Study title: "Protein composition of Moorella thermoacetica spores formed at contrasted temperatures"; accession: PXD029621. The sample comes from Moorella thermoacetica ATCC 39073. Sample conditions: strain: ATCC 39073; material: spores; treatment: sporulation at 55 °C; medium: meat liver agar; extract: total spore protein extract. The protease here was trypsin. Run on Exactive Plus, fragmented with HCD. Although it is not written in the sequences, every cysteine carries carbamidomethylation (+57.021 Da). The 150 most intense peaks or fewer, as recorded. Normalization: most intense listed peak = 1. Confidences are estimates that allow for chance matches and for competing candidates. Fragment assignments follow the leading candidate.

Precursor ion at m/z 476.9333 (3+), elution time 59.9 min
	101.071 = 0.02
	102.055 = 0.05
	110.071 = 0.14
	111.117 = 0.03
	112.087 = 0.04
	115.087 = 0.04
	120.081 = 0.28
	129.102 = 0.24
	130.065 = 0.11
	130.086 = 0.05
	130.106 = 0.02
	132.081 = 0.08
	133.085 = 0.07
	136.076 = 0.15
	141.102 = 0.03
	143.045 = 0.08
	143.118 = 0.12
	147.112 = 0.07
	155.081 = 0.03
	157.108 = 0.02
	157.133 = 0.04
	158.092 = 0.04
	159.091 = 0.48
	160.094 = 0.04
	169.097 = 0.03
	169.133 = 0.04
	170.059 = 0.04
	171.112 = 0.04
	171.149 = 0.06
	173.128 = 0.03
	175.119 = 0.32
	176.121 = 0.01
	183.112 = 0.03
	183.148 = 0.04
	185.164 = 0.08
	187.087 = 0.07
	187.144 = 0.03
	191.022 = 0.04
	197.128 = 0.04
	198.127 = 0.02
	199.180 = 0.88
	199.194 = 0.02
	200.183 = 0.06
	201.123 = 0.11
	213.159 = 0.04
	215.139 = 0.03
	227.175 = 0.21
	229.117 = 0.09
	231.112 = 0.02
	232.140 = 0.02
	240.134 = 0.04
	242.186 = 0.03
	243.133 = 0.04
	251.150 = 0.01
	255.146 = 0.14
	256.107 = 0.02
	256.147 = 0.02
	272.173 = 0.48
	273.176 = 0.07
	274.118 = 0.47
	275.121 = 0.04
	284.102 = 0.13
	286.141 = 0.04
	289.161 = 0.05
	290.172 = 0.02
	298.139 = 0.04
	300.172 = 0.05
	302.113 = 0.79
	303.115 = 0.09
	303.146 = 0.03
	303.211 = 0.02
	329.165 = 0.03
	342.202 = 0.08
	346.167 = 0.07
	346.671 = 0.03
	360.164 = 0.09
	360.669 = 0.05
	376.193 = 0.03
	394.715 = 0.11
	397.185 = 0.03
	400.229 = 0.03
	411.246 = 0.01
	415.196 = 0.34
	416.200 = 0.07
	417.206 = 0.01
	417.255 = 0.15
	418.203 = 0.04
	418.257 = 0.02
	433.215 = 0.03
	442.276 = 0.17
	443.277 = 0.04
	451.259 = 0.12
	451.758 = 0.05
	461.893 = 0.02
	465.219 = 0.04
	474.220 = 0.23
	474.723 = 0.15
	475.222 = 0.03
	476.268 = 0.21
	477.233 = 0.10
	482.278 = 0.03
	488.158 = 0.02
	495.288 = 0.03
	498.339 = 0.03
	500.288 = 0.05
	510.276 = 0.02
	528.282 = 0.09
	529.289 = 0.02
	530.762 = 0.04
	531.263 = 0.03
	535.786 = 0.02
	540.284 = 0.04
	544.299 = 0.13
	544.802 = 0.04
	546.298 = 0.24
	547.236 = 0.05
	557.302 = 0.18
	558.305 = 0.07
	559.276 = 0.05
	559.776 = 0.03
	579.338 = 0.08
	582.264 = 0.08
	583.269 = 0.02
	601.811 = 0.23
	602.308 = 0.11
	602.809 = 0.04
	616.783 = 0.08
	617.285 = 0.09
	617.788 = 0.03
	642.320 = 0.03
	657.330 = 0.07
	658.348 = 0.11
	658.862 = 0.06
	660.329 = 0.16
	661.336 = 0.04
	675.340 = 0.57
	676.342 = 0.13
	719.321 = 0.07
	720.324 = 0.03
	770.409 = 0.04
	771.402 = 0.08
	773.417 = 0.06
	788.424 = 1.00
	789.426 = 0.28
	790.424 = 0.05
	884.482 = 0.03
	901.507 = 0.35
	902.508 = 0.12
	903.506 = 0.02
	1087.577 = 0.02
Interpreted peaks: 788.424 y6 | 199.180 a2 | 302.113 int. DW | 675.340 y5 | 272.173 int. WI-CO | 159.091 immonium W | 274.118 int. DW-CO | 901.507 y7 | 415.196 int. LDW | 789.426 y6 isotope | 129.102 y1-H2O | 546.298 y4 | 601.811 y9++ | 227.175 b2 | 417.255 y3 | 544.299 y8++ | 676.342 y5 isotope | 451.259 y7++ | 902.508 y7 isotope | 602.308 y9++ isotope | 394.715 y6++ | 201.123 int. LD-CO | 658.348 y10++ | 229.117 int. LD | 528.282 b4 | 303.115 int. DW isotope | 342.202 b3 | 771.402 y6-NH3 | 147.112 y1 | 273.176 int. WI-CO isotope | 416.200 int. LDW isotope | 657.330 y5-H2O | 200.183 a2 isotope | 300.172 int. WI | 102.055 immonium E | 130.086 y1-NH3 | 500.288 a4 | 451.758 y7++ isotope | 790.424 y6 2nd isotope | 275.121 int. DW-CO isotope | 112.087 immonium R-NH3 | 544.802 y8++ isotope | 602.809 y9++ 2nd isotope | 243.133 int. LE | 770.409 y6-H2O | 160.094 immonium W isotope | 215.139 int. LE-CO | 884.482 y7-NH3 | 400.229 y3-NH3 | 329.165 y5-H2O++ | 303.211 y2 | 418.257 y3 isotope | 529.289 b4 isotope | 903.506 y7 2nd isotope | 130.106 y1-H2O isotope | 1087.577 y8 | 535.786 y8-NH3++ | 417.206 int. LDW 2nd isotope
Leading candidate: LLDWILEENRK
Chance of being right: 0.99
Close rivals: n/a
Formula: C65H105N17O19; Intensity explained: 62%; Residues whose order the peaks leave open: none